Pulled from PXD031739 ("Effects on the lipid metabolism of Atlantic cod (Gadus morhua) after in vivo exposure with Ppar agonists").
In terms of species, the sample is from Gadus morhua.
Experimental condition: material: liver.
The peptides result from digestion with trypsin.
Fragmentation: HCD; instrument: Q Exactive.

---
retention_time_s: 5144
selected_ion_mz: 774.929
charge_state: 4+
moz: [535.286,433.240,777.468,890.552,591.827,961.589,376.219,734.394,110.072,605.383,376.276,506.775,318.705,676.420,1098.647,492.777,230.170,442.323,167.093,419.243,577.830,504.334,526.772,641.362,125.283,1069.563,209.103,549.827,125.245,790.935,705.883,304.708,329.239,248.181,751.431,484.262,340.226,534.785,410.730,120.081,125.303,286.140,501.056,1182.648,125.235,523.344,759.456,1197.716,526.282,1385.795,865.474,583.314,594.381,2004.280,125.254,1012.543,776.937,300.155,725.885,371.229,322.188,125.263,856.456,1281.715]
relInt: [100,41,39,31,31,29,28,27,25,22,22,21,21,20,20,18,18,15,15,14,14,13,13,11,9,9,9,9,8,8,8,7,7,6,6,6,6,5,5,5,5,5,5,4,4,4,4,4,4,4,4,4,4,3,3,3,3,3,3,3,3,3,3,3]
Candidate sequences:
1) (tmt)-VIH(cam)DNFGIVEGLMSTVHAITATQK(tmt) (high)
Monoisotopic mass: 3095.6843 Da
Bond coverage: 22 of 23
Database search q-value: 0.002
Protein: Glyceraldehyde-3-phosphate dehydrogenase (gapdh, A0A8C4ZDS6)
Protein positions: 163-186
Precursor neutral mass: 3095.687 Da
Peaks accounted for:
  535.29 b7(2+)
  433.24 b5(2+)
  777.47 y5
  890.55 y6
  591.83 b8(2+)
  961.59 y7
  376.22 b4(2+)
  734.39 b11(2+)
  110.07 imm H
  605.38 y3
  376.28 y1
  506.78 b6(2+)
  318.71 b3(2+)
  676.42 y4
  1098.65 y8
  230.17 cleaved tag
  442.32 b2
  504.33 y2
  526.77 b7-17(2+)
  641.36 b9(2+)
  1069.56 b7
  209.10 internal-HA
  549.83 y8(2+)
  790.94 b12(2+)
  705.88 b10(2+)
  329.24 b1
  751.43 b4
  120.08 imm F
  286.14 internal-VEG
  1182.65 b8
  759.46 y5-18
  1197.72 y9
  526.28 b7-18(2+)
  1385.80 y11
  865.47 b5
  583.31 b8-17(2+)
  1012.54 b6
  300.16 internal-EGL
  725.89 b11-17(2+)
  322.19 internal-HAI
  856.46 b13(2+)
  1281.72 b9